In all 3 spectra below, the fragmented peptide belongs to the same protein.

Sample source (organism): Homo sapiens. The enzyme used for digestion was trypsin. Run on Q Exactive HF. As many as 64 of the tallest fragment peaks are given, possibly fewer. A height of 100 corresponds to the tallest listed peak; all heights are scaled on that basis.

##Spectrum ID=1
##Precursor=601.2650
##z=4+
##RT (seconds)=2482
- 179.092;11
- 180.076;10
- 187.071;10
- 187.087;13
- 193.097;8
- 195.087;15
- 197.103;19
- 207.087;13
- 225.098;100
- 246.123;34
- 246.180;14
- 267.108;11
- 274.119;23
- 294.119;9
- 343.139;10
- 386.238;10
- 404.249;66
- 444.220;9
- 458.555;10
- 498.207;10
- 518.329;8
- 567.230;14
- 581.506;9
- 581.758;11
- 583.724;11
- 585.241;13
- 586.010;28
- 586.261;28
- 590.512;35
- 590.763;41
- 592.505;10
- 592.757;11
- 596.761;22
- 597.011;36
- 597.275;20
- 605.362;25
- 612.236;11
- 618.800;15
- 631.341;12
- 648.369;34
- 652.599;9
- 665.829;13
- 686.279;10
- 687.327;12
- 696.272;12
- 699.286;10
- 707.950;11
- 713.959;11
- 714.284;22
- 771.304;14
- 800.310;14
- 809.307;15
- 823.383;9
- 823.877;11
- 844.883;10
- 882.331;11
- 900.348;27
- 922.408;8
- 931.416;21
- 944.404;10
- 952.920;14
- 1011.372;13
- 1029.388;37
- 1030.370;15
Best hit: HSSWSEGEEHGYSSGHSR(+0.98)GTVK
Confidence: very likely, 90%
Assignments: y2 at 246.180, y4 at 404.249, y6 at 648.369, y12++ at 618.800, y13++ at 687.327, y13+++ at 458.555, y16++ at 844.883, y18++ at 952.920, b2 at 225.098, b4 at 498.207, b5 at 585.241, b6 at 714.284, b7 at 771.304, b8 at 900.348, b9 at 1029.388, b10++ at 583.724, b11++ at 612.236, b15++ at 809.307, y4-H2O at 386.238, y6-NH3 at 631.341, y18-NH3++ at 944.404, b2-H2O at 207.087, b3-H2O at 294.119, b5-H2O at 567.230, b6-H2O at 696.272, b8-H2O at 882.331, b9-H2O at 1011.372, b15-H2O++ at 800.310, a2 at 197.103, precursor-H2O++++ at 596.761, precursor-NH3++++ at 597.011, internal EG at 187.071, internal HG at 195.087, internal SW-CO at 246.123, internal EH at 267.108, internal SW at 274.119

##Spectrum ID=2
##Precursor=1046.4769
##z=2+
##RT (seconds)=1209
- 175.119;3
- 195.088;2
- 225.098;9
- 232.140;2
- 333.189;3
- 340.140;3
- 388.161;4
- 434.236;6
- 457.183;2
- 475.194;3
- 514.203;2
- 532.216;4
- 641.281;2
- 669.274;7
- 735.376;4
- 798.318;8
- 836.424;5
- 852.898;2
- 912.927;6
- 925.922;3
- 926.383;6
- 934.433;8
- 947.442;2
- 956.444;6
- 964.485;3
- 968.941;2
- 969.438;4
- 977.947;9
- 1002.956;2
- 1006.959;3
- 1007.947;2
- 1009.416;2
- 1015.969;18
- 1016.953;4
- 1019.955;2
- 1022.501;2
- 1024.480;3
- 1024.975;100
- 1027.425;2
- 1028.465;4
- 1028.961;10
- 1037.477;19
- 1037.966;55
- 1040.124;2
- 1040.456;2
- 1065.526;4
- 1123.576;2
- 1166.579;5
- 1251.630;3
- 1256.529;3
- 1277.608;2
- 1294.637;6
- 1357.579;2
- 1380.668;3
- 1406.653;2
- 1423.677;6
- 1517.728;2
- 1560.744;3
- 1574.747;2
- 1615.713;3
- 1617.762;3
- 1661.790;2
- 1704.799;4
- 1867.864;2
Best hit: HSYSGHEQTTQTGSR(+0.98)TTGR
Confidence: very likely, 90%
Assignments: y1 at 175.119, y2 at 232.140, y3 at 333.189, y4 at 434.236, y7 at 735.376, y8 at 836.424, y9 at 964.485, y10 at 1065.526, y11 at 1166.579, y12 at 1294.637, y13 at 1423.677, y14 at 1560.744, y15 at 1617.762, y16 at 1704.799, y16++ at 852.898, y17 at 1867.864, y17++ at 934.433, y18++ at 977.947, b2 at 225.098, b3 at 388.161, b4 at 475.194, b5 at 532.216, b6 at 669.274, b7 at 798.318, b8 at 926.383, b9 at 1027.425, b11 at 1256.529, b12 at 1357.579, y12-NH3 at 1277.608, y13-NH3 at 1406.653, y17-NH3++ at 925.922, y18-H2O++ at 968.941, y18-NH3++ at 969.438, b4-H2O at 457.183, b5-H2O at 514.203, b9-H2O at 1009.416, a6 at 641.281, precursor-H2O++ at 1037.477, precursor-NH3++ at 1037.966, internal GH at 195.088

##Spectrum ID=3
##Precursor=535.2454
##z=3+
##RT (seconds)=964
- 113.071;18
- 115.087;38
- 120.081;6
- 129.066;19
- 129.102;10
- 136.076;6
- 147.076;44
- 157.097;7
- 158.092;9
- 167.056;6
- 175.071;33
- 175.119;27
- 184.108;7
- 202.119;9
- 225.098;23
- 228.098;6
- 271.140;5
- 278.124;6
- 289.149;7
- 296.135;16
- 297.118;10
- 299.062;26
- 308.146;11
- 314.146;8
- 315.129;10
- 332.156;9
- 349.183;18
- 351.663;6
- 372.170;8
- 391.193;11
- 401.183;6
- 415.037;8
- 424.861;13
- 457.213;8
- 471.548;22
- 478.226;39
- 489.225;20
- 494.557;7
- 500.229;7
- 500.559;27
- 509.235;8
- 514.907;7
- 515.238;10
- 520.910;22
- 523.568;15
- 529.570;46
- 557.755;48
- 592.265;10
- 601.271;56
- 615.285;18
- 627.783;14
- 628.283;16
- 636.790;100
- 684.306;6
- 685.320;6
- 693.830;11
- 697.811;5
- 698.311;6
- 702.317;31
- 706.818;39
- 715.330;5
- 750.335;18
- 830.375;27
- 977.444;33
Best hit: SSR(+0.98)ASHFQSHSSER
Confidence: very likely, 90%
Assignments: y1 at 175.119, y3 at 391.193, y4 at 478.226, y5 at 615.285, y5++ at 308.146, y6 at 702.317, y6++ at 351.663, y7 at 830.375, y8 at 977.444, y8++ at 489.225, y9++ at 557.755, y10++ at 601.271, y11++ at 636.790, y11+++ at 424.861, y12++ at 715.330, b2 at 175.071, b3 at 332.156, b6++ at 314.146, y1-NH3 at 158.092, y6-H2O at 684.306, y10-H2O++ at 592.265, y11-H2O++ at 627.783, y12-NH3++ at 706.818, y13-NH3++ at 750.335, b3-NH3 at 315.129, a2 at 147.076, precursor-NH3+++ at 529.570, internal SH at 225.098, internal ASH-H2O at 278.124, internal ASH at 296.135, internal SHFQ at 500.229, imm(F) at 120.081, y11-H2O++ isotope at 628.283

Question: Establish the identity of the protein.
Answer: Filaggrin-2 (FLG2, Q5D862).